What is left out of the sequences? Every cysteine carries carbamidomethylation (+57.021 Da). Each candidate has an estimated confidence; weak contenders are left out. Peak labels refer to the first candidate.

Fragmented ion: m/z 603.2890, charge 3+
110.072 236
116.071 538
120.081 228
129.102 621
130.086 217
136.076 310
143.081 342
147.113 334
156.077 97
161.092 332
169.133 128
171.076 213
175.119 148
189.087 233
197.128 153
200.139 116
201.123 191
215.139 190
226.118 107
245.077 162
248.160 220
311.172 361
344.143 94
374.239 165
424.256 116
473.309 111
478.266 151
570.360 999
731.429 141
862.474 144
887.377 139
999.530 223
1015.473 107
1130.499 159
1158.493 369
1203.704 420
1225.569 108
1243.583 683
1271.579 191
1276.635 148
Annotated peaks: imm(H) = 110.072; y2-NH3 2+ = 116.071; y1-H2O = 129.102; y1-NH3 = 130.086; imm(Y) = 136.076; y1 = 147.113; a2 = 161.092; b2-H2O = 171.076; b2 = 189.087; y2 = 248.160; int(EDV) = 344.143; y6 = 731.429; y7 = 862.474; y8 = 999.530; y10 = 1276.635
Peptide call: STEDVYNHMLQELTK - 99%
Molecular formula: C77H122N20O28S | Monoisotopic mass: 1806.8458 Da | Precursor error: -0.4 ppm | Intensity explained: 40% | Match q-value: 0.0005 | Observed mass: 1806.845 Da | Order not shown by the fragments: S1-T2, E3-V5, Y6-N7, L10-L13

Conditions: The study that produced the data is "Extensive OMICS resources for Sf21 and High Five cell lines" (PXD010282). Species in the dataset: Spodoptera frugiperda and Trichoplusia ni. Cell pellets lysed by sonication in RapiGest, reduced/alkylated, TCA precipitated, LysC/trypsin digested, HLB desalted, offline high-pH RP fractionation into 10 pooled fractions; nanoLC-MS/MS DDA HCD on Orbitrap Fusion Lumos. Digest: trypsin. Fragments with a clear isotope pattern were recalculated as singly charged ions.